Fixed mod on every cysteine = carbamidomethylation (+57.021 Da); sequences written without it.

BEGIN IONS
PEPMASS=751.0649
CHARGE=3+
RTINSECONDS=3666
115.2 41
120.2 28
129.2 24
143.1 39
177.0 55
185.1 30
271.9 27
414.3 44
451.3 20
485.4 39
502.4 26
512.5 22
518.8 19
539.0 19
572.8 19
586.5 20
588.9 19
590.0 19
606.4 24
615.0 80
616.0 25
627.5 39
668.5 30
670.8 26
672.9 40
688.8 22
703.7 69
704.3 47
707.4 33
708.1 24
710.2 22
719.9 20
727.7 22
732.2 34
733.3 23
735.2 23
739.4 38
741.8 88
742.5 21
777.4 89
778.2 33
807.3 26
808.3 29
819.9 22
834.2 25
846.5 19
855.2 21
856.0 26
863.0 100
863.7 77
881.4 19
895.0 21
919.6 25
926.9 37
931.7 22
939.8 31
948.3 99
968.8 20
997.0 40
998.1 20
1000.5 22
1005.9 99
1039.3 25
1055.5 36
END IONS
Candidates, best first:
1. [Carbamyl]-VVDGLGNPIDGKGPIQSTERR (confidence 85%)
2. something unlisted (confidence 15%)
Formula: C94H159N31O33
Monoisotopic mass: 2250.1717 Da
Matched intensity: 33%
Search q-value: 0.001
Protein match: ATP synthase subunit alpha (atpA, A9W2R3)
Taxon: Methylorubrum extorquens
Residues whose order the peaks leave open: G6-N7, P8-D10, K12-R20
Marked peaks:
863.0,y16++
1005.9,y19++
948.3,y18++
777.4,y14++
615.0,y11++
414.3,b4+
115.2,a1+
143.1,b1+
1055.5,y20++
919.6,y17++
1039.3,b20++
512.5,b10++
586.5,y10++
518.8,y14+++

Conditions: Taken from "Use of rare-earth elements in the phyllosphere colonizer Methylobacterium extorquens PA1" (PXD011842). Material from Methylorubrum extorquens PA1 was analysed. Conditions of this sample: strain: PA1; material: bacterial cells; setting: in planta (Arabidopsis thaliana phyllosphere). The peptides come from proteins digested with trypsin. Data were collected with HCD fragmentation on Orbitrap Fusion. The fragment scans are low resolution (about ±0.5 m/z).